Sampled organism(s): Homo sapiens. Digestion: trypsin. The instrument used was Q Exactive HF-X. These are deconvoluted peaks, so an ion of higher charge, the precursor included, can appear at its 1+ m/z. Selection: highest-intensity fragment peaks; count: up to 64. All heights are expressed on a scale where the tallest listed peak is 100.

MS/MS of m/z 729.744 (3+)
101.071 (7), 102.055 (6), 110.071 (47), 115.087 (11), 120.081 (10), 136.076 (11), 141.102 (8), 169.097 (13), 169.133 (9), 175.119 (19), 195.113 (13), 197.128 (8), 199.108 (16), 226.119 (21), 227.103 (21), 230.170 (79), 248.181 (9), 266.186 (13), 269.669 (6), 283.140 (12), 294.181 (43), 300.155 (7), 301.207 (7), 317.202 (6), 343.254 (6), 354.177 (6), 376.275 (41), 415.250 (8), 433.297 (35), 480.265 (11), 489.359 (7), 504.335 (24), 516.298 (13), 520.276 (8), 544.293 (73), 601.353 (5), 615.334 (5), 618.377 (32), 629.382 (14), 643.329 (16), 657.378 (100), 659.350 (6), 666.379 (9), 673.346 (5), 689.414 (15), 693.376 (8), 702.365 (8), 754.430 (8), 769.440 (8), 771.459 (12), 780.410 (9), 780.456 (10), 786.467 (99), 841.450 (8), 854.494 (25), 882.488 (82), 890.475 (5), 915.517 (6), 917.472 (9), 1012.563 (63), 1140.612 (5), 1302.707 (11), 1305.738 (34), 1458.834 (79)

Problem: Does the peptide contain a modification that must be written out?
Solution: Modified: yes (a TMT 6/10/11-plex tag on the N-terminus and a TMT 6/10/11-plex tag on K17).

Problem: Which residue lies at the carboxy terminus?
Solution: Lysine, i.e. K.

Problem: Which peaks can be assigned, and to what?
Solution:
- immonium Q, 101.07
- immonium E, 102.06
- PA-CO internal, 141.10
- PA internal, 169.10
- PV-CO internal, 169.13
- PP internal, 195.11
- PV internal, 197.13
- PE-CO internal, 199.11
- PQ internal, 226.12
- PE internal, 227.10
- tag ion, 230.17
- PAN internal, 283.14
- PPV internal, 294.18
- b1, 301.21
- PANA internal, 354.18
- y1, 376.28
- b2, 415.25
- y2, 433.30
- y3, 504.34
- a3, 516.30
- PPVPE internal, 520.28
- b3, 544.29
- y4-NH3, 601.35
- y4, 618.38
- a4, 629.38
- b4, 657.38
- y5, 689.41
- b5, 754.43
- y6-NH3, 769.44
- y6, 786.47
- a6, 854.49
- b6, 882.49
- y7, 915.52
- y8, 1012.56
- y11, 1305.74

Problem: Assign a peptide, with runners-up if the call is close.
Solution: {"[TMT6plex]-ANELPQPPVPEPANAGK[TMT6plex]": 0.99}

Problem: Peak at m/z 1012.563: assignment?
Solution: m/z 1012.563 is due to y8, that is, the last 8 residues (PEPANAGK), charge 1+.